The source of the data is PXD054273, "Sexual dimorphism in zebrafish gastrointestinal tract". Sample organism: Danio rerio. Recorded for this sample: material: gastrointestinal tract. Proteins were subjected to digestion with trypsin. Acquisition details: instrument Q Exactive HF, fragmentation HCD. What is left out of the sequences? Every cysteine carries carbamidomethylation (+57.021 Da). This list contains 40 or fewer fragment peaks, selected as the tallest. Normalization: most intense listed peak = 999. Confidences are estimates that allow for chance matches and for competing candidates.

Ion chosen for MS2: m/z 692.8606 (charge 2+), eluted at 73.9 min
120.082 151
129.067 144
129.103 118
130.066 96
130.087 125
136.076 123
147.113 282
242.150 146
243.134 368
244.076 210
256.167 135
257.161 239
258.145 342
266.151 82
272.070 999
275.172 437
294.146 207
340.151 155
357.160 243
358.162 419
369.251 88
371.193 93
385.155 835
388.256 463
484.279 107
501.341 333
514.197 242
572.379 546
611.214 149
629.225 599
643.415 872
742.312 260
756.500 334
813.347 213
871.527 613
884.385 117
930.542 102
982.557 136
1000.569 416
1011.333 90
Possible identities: {"[Gln->pyro-Glu]-QCLEDLAALIQK": 0.99}
PTMs: cyclisation to pyroglutamate on the N-terminus | Bonds covered: 10 of 11 | Measured neutral mass: 1383.707 Da
Fragment ions: 129.10: y(1)-H2O, 130.09: y(1)-NH3, 147.11: y(1), 242.15: IQ internal, 243.13: LE internal, 244.08: a(2), 256.17: LAA internal, 257.16: y(2)-H2O, 258.15: y(2)-NH3, 272.07: b(2), 275.17: y(2), 340.15: LED-H2O internal, 357.16: a(3), 358.16: LED internal, 369.25: LAAL internal, 371.19: DLAA internal, 385.16: b(3), 388.26: y(3), 501.34: y(4), 514.20: b(4), 572.38: y(5), 611.21: b(5)-H2O, 629.23: b(5), 643.42: y(6), 742.31: b(6), 756.50: y(7), 813.35: b(7), 871.53: y(8), 884.39: b(8), 982.56: y(9)-H2O, 1000.57: y(9)